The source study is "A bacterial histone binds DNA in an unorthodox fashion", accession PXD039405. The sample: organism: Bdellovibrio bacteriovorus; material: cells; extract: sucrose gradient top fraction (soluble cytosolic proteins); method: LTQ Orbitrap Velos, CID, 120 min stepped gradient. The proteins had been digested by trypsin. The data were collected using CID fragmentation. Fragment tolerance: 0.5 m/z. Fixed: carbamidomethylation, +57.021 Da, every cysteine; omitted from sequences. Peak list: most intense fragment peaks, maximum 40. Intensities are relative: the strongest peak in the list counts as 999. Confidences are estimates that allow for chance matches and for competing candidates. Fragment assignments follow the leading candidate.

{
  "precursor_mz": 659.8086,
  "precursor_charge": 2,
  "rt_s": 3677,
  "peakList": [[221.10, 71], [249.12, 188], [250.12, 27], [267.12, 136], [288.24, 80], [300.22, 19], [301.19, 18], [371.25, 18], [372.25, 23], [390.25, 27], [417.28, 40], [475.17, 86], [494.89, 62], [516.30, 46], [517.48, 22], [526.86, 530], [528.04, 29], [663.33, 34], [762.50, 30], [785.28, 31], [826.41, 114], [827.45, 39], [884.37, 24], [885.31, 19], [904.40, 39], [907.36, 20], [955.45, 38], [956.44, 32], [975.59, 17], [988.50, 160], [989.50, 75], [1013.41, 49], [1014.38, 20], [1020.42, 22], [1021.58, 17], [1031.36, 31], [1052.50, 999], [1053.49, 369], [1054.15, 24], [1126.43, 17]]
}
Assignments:
* 288.24 = y2
* 417.28 = y3
* 516.30 = y4
* 663.33 = y5
* 826.41 = y6
* 955.45 = y7
* 1052.50 = y8
* 526.86 = y8^2
* 267.12 = b2
* 1031.36 = b8
* 249.12 = b2-H2O
* 475.17 = b4-H2O
* 785.28 = b6-H2O
* 884.37 = b7-H2O
* 1013.41 = b8-H2O
* 1126.43 = b9-H2O
* 827.45 = y6 13C
* 1014.38 = b8-H2O 13C
* 1053.49 = y8 13C
Sequence: EHPEYM(ox)VELR
Estimated probability: 0.99
Other contenders: none
Modified residues: oxidation on M6; Backbone bonds with an ion: 7 of 9; From protein: Protein RecA (recA, P62212); Protein positions: 321-330; Protein's organism: Bdellovibrio bacteriovorus